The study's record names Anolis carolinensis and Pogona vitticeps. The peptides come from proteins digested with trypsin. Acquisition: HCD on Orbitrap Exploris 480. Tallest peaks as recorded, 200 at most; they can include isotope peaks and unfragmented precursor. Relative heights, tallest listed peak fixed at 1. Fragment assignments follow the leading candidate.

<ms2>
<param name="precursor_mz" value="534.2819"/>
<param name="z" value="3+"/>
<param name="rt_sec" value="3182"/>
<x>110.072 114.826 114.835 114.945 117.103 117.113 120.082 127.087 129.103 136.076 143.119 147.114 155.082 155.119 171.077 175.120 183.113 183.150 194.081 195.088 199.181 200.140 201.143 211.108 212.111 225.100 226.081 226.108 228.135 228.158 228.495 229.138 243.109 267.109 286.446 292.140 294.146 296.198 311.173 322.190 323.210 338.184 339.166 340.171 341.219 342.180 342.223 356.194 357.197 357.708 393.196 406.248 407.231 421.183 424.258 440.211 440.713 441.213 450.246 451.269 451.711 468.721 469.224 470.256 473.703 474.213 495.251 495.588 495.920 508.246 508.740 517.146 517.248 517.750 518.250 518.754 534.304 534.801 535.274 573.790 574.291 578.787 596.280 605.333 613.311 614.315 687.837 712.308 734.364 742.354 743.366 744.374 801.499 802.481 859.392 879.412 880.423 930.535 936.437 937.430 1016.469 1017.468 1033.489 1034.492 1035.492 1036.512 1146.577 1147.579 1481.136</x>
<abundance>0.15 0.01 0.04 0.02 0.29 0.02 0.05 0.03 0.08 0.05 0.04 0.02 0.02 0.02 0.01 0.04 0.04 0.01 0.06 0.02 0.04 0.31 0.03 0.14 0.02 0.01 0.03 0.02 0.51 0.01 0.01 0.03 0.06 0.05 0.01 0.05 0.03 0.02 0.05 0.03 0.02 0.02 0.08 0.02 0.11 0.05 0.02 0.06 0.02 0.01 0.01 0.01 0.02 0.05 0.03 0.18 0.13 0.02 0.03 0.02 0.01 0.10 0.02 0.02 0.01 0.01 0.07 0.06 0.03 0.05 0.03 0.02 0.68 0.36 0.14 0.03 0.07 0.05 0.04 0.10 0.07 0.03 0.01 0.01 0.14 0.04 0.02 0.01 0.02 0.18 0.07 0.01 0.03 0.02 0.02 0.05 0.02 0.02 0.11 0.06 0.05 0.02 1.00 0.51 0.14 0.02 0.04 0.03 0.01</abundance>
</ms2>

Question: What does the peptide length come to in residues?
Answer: Residues: 13.

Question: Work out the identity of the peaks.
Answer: Imm-H = 110.07, Imm-F = 120.08, int PG-CO = 127.09, Imm-Y = 136.08, int PG = 155.08, y1 = 175.12, int GH = 195.09, a2 = 200.14, a2 iso1 = 201.14, b2-NH3 = 211.11, b2-NH3 iso1 = 212.11, b2 = 228.14, b2 iso1 = 229.14, int QN = 243.11, int HE = 267.11, int PGH = 292.14, y2 = 322.19, int NLI = 341.22, b3 = 342.18, int NLI iso1 = 342.22, int QNL = 356.19, int QNL iso1 = 357.20, int PGHE = 421.18, y6^2 = 440.21, y6^2 iso1 = 440.71, y6^2 iso2 = 441.21, y3 = 450.25, y7^2 = 468.72, y7^2 iso1 = 469.22, y8-H2O^2 = 508.25, y8-NH3^2 = 508.74, y8^2 = 517.25, y8^2 iso1 = 517.75, y8^2 iso2 = 518.25, y8^2 iso3 = 518.75, y9^2 = 573.79, y9^2 iso1 = 574.29, y4-NH3 = 596.28, y4 = 613.31, y4 iso1 = 614.32, int PGHEYQ = 712.31, y5 = 742.35, y6 = 879.41, y6 iso1 = 880.42, y7 = 936.44, y8-NH3 = 1016.47, y8-NH3 iso1 = 1017.47, y8 = 1033.49, y8 iso1 = 1034.49, y8 iso2 = 1035.49, y9 = 1146.58, y9 iso1 = 1147.58

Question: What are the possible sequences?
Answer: VQNLIPGHEYQFR [99%]